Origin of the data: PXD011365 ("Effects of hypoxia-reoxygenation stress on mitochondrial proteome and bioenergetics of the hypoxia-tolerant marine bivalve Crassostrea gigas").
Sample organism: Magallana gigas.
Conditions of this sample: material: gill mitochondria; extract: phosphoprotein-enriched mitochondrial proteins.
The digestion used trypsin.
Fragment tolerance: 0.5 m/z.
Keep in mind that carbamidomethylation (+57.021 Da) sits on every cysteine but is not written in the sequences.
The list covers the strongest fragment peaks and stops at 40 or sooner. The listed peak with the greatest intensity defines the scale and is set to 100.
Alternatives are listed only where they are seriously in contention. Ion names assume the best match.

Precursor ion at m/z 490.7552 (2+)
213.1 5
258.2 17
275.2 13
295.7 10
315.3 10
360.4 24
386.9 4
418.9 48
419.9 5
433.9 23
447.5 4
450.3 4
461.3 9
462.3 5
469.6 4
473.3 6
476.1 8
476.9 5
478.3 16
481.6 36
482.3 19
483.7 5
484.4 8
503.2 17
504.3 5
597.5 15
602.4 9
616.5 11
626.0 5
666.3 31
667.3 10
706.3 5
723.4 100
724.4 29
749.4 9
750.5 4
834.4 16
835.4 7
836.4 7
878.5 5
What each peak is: {"b3": 258.2, "y2": 275.2, "b4": 315.3, "y7^2": 418.9, "y8^2": 447.5, "a5": 450.3, "b5": 478.3, "parent-18^2": 481.6, "y4": 503.2, "y4 isotope": 504.3, "y5": 666.3, "y5 isotope": 667.3, "y6": 723.4, "y6 isotope": 724.4, "b8": 834.4, "b8 isotope": 835.4}
Suggested sequence: SGLGYEVQK (confident)
Calculated monoisotopic mass: 979.4975 Da
Precursor mass error: -1.6 ppm
Matched intensity: 63%
Backbone bonds with an ion: 7 of 8
Species: Magallana gigas
Stretches of unproven order: E6-V7